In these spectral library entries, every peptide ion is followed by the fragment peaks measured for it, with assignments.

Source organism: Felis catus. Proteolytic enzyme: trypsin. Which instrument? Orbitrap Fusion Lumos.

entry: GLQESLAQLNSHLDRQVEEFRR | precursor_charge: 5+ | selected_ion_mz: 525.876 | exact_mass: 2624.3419
# Peak m/z	Relative intensity	label
101.071	22	imm Q
143.118	66	a2
171.113	16	b2
173.128	29
175.119	27	y1
178.237	11
200.103	14	internal-AQ
239.648	20	y3²⁺
376.276	11
477.999	10
478.248	17
491.753	10
495.596	20	y11³⁺
556.946	11
560.304	19	y8²⁺
562.355	15
562.620	62	y13³⁺
594.641	14
600.315	79	y14³⁺
602.298	15
610.063	19
610.315	12	b6-H2O
631.322	12
631.652	17
633.390	10
636.998	13
637.326	57
643.001	48	y15³⁺
655.001	30
661.006	18
666.680	100	y16³⁺
701.366	18
704.375	9	y17³⁺
733.385	15	y18³⁺
742.888	10	y11²⁺
777.892	10	y12-NH3²⁺
786.406	13	y12²⁺
834.913	17	y13-NH3²⁺
843.426	18	y13²⁺
899.967	21	y14²⁺
$$$$
Estimated confidence: 99%

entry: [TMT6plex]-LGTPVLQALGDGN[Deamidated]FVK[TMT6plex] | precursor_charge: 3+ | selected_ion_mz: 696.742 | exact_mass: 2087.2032
# Peak m/z	Relative intensity	label
120.080	7	imm F
229.118	11
230.170	35	whole tag
242.149	16	internal-ALG
299.691	10
328.113	17
376.275	58	y1
399.150	7
405.767	18
422.706	17
433.296	88
458.225	50
475.343	38	y2
501.323	25	b3
505.316	15
507.759	41
517.300	47
546.380	20
572.280	23
607.798	10
622.411	32	y3
627.261	6
633.412	16
669.448	13
690.433	58
737.438	8	y4
761.470	28
794.458	16	y5
804.411	10
810.527	34	b6
844.405	40
874.551	7
909.483	7	y6
915.441	100
938.584	18	b7
966.505	22	y7
1009.621	15	b8
1014.510	17
1143.552	10
1214.589	12
$$$$
Estimated confidence: 99%

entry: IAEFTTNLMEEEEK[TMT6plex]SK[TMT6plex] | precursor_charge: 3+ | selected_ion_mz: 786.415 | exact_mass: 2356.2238
# Peak m/z	Relative intensity	label
120.081	22	imm F
157.133	34	a2
185.128	47	b2
204.086	15
230.170	55	whole tag
231.113	20
248.181	18
249.123	19
305.661	26
314.171	27	b3
376.275	33	y1
410.731	19
474.196	22
475.310	16	y4²⁺
492.766	17
539.831	20	y5²⁺
604.351	24	y6²⁺
610.316	58
668.872	25	y7²⁺
669.373	28	y7²⁺+i
734.394	70	y8²⁺
734.894	100	y8²⁺+i
754.934	26
755.439	29
790.937	22	y9²⁺
791.436	76
821.460	19
847.958	16	y10²⁺
848.456	78
889.978	20	y11-NH3²⁺
890.469	22	b8
898.981	74
948.997	17	y12²⁺
949.503	77
956.520	20
984.520	20
1023.036	32
1087.551	27
1107.594	20
1488.569	16
$$$$
Estimated confidence: 99%

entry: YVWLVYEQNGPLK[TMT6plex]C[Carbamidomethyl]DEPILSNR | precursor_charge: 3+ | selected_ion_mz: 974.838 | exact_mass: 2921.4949
# Peak m/z	Relative intensity	label
136.076	42	imm Y
159.092	100	imm W
175.119	11	y1
230.170	25	whole tag
235.144	40	a2
255.149	8
263.139	36	b2
272.176	27	internal-WL-CO
286.155	12	internal-VW
300.171	35	internal-WL
376.195	14	y3
399.240	19	internal-VWL
404.197	12
449.219	43	b3
489.278	10	y4
562.302	22	b4
633.321	8	internal-K[TMT6plex]C[Carbamidomethyl]D
661.370	8	b5
699.416	41	y6
730.890	8	y10²⁺
731.389	10	y10²⁺+i
828.458	45	y7
835.959	15	y12²⁺
836.458	23	y12²⁺+i
864.469	36	y13²⁺
921.491	18	y14²⁺
977.009	16	y15-NH3²⁺
985.522	14	y15²⁺
1050.042	22	y16²⁺
1050.544	34	y16²⁺+i
1103.520	16	y9
1114.062	8
1123.064	12	y17-NH3²⁺
1131.573	29	y17²⁺
1132.075	74	y17²⁺+i
1181.108	14	y18²⁺
1181.608	51
1237.655	10	y19²⁺
1238.148	18	y19²⁺+i
1331.191	11
$$$$
Estimated confidence: 99%

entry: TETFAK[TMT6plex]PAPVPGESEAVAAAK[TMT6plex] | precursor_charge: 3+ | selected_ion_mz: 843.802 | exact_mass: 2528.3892
# Peak m/z	Relative intensity	label
116.955	9
121.428	10
131.450	12
133.475	12
136.076	9
158.850	11
178.238	45
183.466	13
230.170	78	whole tag
284.124	20	internal-PGE
326.968	13
365.220	15	internal-PAPV
376.277	51	y1
443.865	13
447.314	40	y2
500.197	19	internal-PGESE
518.351	57	y3
571.235	28	internal-PGESEA
589.388	97	y4
677.423	19	internal-TFAK[TMT6plex]
688.458	19	y5
759.495	33	y6
811.966	15
865.445	16
879.511	18	a6
893.164	14
907.509	100	b6
975.567	15	y8
984.510	15
1075.598	30	b8
1243.723	21	a10
1258.682	42	y11
1271.716	63	b10
1368.712	15
1530.743	15
1730.016	17
$$$$
Estimated confidence: 99%